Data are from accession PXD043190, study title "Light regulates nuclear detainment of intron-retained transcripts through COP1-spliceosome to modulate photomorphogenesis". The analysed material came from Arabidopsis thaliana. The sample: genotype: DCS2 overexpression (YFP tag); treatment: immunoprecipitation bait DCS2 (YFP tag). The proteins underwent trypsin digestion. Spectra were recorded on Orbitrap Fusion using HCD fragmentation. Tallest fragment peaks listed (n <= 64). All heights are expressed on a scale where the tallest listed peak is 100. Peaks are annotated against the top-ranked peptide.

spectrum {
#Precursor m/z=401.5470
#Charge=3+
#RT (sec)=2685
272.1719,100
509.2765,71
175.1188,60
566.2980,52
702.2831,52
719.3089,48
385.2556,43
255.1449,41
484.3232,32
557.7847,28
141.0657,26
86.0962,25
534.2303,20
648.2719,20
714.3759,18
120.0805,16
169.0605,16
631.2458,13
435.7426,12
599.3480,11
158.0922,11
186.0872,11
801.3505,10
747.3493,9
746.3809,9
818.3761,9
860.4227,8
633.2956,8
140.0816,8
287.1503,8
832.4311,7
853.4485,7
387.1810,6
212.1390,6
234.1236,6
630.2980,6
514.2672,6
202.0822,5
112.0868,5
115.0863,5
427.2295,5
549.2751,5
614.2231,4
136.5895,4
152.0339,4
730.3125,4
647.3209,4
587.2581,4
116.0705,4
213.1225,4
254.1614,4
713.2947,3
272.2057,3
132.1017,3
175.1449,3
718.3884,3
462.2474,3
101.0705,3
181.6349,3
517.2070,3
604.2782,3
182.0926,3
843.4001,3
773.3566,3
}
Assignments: y1 (175.1188), y2 (272.1719), y2^2 (136.5895), y3 (385.2556), y4 (484.3232), y5 (599.3480), y6 (714.3759), y7^2 (435.7426), y8^2 (509.2765), y9^2 (566.2980), b2 (186.0872), b5 (604.2782), b6 (719.3089), b7 (818.3761), y2-18 (254.1614), y2-17 (255.1449), y7-17 (853.4485), y7-17^2 (427.2295), y9-17^2 (557.7847), b2-17 (169.0605), b5-17 (587.2581), b6-17 (702.2831), b7-17 (801.3505), a2 (158.0922), int. FRDD (534.2303), immonium L/I (86.0962), immonium R-17 (112.0868), immonium F (120.0805)
Candidate sequences:
1) ANFRDDVLPR: firm
Modified residues: none
Molecular formula: C52H83N17O16
Monoisotopic mass: 1201.6204 Da
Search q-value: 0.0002
Neutral mass: 1201.619 Da
Residues whose order the peaks leave open: none